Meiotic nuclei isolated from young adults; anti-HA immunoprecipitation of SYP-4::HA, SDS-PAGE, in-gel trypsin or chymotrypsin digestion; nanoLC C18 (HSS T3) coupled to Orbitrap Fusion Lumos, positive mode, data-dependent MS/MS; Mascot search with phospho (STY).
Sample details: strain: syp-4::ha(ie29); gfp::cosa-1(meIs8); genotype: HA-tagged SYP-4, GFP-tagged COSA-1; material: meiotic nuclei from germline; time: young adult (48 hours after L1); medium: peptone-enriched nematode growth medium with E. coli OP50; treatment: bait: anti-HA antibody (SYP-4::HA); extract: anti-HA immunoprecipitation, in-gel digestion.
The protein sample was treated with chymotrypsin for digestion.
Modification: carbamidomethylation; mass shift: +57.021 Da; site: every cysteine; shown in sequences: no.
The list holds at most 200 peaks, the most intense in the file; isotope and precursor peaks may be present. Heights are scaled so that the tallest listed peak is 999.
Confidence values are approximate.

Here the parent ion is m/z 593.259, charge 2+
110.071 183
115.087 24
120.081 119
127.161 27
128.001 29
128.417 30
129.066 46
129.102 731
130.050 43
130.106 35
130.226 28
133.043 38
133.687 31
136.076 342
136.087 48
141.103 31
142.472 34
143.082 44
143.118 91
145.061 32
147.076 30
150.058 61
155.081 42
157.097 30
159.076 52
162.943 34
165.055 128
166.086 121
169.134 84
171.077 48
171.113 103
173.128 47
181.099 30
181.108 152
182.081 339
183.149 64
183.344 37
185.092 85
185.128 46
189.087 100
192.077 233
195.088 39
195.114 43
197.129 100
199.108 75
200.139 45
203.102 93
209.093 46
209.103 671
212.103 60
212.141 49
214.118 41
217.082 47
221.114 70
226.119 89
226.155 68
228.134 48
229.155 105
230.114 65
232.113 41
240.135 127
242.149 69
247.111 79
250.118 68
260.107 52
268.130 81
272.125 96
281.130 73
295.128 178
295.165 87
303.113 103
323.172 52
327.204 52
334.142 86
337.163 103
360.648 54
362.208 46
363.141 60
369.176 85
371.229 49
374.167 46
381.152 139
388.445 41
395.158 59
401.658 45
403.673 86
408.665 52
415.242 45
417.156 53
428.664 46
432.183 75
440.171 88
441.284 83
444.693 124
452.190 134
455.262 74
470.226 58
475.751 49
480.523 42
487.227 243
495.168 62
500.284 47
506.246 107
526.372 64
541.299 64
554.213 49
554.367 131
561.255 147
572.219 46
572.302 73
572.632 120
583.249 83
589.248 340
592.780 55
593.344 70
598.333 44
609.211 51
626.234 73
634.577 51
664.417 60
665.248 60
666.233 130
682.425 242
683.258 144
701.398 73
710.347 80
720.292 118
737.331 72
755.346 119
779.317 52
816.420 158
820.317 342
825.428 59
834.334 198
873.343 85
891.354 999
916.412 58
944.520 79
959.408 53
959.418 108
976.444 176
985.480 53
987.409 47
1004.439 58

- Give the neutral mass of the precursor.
  1184.503 Da, found by subtracting 1.00728 from the m/z and multiplying the difference by 2.

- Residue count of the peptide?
  10 residues in total.

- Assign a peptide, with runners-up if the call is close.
  AHQDHMNGLY
ID confidence: 0.99
Lower-ranked matches: none close

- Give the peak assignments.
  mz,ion
110.071,imm H
136.076,imm Y
181.108,a2
182.081,y1
209.103,b2
295.128,b5^2
295.165,y2
303.113,internal MNG
337.163,b3
360.648,b6^2
381.152,internal HQD
408.665,b7-H2O^2
440.171,internal HMNG
452.190,b4
561.255,a5
572.219,b5-NH3
589.248,b5
720.292,b6
834.334,b7
873.343,b8-H2O
891.354,b8
959.408,y8-H2O
976.444,a9
987.409,b9-NH3
1004.439,b9

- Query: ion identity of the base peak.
  The signal at m/z 891.354 is annotated b8: the first 8 residues (AHQDHMNG), charge 1+.

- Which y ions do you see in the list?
  y1 and y2.

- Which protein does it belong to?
  Zinc phosphodiesterase ELAC protein 2 homolog (hoe-1, O44476), residues 559 to 568.